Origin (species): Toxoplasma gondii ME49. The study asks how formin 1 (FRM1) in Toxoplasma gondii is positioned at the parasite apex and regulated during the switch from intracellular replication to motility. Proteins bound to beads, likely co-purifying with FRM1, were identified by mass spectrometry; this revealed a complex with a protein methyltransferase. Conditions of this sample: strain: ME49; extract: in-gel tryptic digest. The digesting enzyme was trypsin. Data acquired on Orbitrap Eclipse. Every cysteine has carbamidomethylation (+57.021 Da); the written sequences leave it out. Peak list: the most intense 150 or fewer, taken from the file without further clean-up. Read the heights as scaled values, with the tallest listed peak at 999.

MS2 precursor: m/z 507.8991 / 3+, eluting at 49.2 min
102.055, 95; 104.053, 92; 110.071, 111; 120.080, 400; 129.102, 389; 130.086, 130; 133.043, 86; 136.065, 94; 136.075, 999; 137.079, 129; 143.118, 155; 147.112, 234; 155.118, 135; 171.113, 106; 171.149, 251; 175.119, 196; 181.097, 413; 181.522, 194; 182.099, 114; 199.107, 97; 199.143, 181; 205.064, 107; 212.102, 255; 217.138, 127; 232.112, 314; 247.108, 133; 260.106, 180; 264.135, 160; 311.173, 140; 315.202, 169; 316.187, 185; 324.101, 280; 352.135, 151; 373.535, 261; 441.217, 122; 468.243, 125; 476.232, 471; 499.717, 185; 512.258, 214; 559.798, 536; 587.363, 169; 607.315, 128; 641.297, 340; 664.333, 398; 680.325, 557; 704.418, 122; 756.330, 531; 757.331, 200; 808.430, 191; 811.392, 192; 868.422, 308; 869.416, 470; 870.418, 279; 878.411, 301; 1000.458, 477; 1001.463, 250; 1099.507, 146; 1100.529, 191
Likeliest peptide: YCVVMLDEAHER (confidence 99%)
Modified residues: only the fixed ones | Calculated monoisotopic mass: 1520.6752 Da | Precursor error: +0.2 ppm | Intensity explained: 36% | Bond coverage: 9 of 11 | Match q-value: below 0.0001 | Taxon: Toxoplasma gondii
Ion assignments: 136.075 [imm(Y)]; 756.330 [y6]; 1000.458 [y8]; 869.416 [y7]; 641.297 [y5]; 324.101 [b2]; 870.418 [y7 isotope]; 1001.463 [y8 isotope]; 512.258 [y4]; 757.331 [y6 isotope]; 175.119 [y1]; 1099.507 [y9]; 137.079 [imm(Y) isotope]; 441.217 [y3]; 110.071 [imm(H)]; 102.055 [imm(E)]; 104.053 [imm(M)]; 133.043 [imm(C(cam))]